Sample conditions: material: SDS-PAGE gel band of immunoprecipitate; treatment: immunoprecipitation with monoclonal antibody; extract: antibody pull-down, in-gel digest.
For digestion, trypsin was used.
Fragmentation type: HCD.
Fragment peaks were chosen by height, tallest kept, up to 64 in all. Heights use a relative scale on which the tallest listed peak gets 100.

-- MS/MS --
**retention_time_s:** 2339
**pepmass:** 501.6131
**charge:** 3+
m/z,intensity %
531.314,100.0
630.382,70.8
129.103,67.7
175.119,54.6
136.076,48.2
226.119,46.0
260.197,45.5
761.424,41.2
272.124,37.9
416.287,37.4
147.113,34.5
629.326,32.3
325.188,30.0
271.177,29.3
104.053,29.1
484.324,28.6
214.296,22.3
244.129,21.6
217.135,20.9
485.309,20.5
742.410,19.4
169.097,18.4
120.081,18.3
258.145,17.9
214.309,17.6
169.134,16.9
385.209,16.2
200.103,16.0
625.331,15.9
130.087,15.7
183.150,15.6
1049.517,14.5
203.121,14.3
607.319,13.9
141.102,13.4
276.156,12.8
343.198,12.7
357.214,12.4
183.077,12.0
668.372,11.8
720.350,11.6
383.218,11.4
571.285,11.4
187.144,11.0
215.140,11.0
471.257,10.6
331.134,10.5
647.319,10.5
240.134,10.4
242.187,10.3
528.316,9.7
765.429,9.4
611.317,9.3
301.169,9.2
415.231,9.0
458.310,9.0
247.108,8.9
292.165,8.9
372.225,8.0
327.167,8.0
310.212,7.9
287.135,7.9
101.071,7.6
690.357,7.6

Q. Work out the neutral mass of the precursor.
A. Multiplying (m/z − 1.00728) by 3 gives a neutral mass of 1501.817 Da.

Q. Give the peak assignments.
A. 147.11 y_1; 260.20 y_2; 416.29 y_4; 531.31 y_5; 630.38 y_6; 761.42 y_7; 343.20 b_3; 471.26 b_4; 629.33 b_6; 742.41 b_7; 129.10 y_1-H2O; 130.09 y_1-NH3; 242.19 y_2-H2O; 325.19 b_3-H2O; 611.32 b_6-H2O; 272.12 int(VN[Deamidated]G); 287.14 int(QSA); 385.21 int(N[Deamidated]GVL); 415.23 int(KQSA); 101.07 Imm-Q; 104.05 Imm-M

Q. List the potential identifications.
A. VDKQSALMVN[Deamidated]GVLK
Probability correct: 0.99